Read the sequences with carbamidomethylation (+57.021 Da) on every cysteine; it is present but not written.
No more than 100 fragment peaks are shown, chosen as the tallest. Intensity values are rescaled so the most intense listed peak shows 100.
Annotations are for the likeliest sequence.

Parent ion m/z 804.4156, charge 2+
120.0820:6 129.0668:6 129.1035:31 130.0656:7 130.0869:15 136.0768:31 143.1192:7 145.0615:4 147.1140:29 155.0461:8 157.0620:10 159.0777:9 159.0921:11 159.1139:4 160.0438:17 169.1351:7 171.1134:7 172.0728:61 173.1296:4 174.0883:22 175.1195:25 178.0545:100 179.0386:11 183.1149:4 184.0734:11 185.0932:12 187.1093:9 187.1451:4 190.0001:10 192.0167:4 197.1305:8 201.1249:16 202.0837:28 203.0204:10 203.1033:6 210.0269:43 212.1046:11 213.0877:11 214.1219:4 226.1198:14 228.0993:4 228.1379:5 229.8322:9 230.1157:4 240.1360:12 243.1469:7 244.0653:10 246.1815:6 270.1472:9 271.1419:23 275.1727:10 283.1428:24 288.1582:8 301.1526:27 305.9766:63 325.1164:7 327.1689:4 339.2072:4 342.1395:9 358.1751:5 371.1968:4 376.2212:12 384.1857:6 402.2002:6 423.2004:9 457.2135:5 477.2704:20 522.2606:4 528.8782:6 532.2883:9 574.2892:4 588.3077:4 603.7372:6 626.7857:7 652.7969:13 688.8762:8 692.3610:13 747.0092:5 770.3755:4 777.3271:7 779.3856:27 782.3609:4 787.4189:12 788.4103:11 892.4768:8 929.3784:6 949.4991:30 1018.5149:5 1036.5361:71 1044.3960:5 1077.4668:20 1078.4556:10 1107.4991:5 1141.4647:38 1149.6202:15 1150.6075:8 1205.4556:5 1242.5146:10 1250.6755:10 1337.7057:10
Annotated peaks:
- 1036.5361: y(11)
- 172.0728: b(2)
- 129.1035: y(1)-H2O
- 949.4991: y(10)
- 147.1140: y(1)
- 301.1526: internal NVS
- 283.1428: internal NVS-H2O
- 271.1419: b(3)
- 477.2704: y(5)
- 201.1249: y(2)-NH3
- 1149.6202: y(12)
- 130.0869: y(1)-NH3
- 692.3610: y(7)
- 376.2212: y(4)
- 212.1046: internal TGA-H2O
- 1250.6755: y(13)
- 1337.7057: y(14)
- 275.1727: y(3)
- 270.1472: internal VST-H2O
- 155.0461: b(2)-NH3
- 892.4768: y(9)
- 288.1582: internal VST
- 243.1469: a(3)
- 402.2002: internal NVST
- 358.1751: b(4)
- 1018.5149: y(11)-H2O
- 588.3077: y(6)-NH3
- 230.1157: internal TGA
Suggested sequence: GNVSTISGLSSQTTGAK
Match probability: 99%
Molecular formula: C65H114N20O27
Share of listed intensity explained: 36%
Bond coverage: 12 of 16
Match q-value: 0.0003
Taxon: Homo sapiens
Measured neutral mass: 1606.817 Da
Residues the ladder does not order: G1-N2, L9-S10, S11-Q12, G15-A16

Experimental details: organism=Homo sapiens. Sample details: strain: Jurkat clone E6-1; material: cells; medium: RPMI-1640 with 10% FBS. Proteins were digested with trypsin. Note that the instrument was Q Exactive. These are deconvoluted peaks, so an ion of higher charge, the precursor included, can appear at its 1+ m/z.